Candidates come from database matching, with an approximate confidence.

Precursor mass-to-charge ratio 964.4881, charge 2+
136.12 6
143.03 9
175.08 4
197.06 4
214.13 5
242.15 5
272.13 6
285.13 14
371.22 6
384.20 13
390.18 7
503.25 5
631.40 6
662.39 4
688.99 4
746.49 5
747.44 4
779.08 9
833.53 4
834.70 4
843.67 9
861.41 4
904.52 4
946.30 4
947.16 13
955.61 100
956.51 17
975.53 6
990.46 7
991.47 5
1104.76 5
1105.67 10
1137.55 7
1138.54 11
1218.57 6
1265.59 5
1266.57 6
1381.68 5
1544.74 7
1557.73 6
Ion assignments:
136.12	imm. Y
143.03	a1
175.08	y1
272.13	y2
285.13	b2
371.22	y3
384.20	b3
662.39	y5
833.53	y7
904.52	y8
955.61	precursor-18^2+
975.53	y9
1218.57	y11
1266.57	b11
1381.68	y12
1544.74	y13
1557.73	b13
Best candidate: (+57.02)-INVYYNEAAGNKYVPR
Confidence in the match: 75%

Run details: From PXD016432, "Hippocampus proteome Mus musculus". Organism of origin: Mus musculus. The study tested whether faecal microbiota transplant from aged donor mice into antibiotic-treated young adult recipients alters the hippocampus, comparing recipients of aged-donor and age-matched adult-donor microbiota. Label-free quantitative proteomics was applied to recipient hippocampus tissue. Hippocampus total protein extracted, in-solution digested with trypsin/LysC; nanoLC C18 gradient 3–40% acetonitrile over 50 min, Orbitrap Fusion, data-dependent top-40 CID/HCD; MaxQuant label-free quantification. The proteins had been digested by trypsin. For these measurements the instrument was Orbitrap Fusion ETD and fragmentation was done by HCD. Fragment tolerance: 0.5 m/z.